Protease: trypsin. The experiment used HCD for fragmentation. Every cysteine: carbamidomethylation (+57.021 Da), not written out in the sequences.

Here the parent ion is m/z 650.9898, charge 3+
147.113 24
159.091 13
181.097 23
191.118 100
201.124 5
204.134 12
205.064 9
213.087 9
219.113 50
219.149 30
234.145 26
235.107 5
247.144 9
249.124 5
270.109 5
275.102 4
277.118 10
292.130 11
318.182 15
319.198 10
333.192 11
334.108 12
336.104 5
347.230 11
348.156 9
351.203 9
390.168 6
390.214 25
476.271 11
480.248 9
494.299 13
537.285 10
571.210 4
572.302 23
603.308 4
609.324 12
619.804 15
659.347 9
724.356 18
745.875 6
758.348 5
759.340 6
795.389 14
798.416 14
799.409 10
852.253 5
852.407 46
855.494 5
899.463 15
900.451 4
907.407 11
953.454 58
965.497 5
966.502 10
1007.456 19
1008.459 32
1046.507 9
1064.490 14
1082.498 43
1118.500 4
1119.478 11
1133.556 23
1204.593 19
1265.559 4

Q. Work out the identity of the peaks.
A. [(147.113, "y1"), (204.134, "y2"), (219.149, "a2"), (247.144, "b2"), (659.347, "y12^2"), (798.416, "y7"), (899.463, "y8"), (1133.556, "y10"), (1204.593, "y11")]

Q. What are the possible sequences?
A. VFSQGDIASFTPRPEDGK
Probability correct: 99%
Not ruled out: none close

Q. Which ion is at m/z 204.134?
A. The peak at m/z 204.134 is y2: the last 2 residues (GK), charge 1+.

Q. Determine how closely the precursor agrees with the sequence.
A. The error is -0.4 ppm, given a calculated m/z of 650.9900.

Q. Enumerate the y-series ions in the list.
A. y1, y2, y7, y8, y10, y11 and y12.

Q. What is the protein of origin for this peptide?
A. dITP/XTP pyrophosphatase (Bd2701, Q6MJR8, Bdellovibrio bacteriovorus), residues 28 to 45.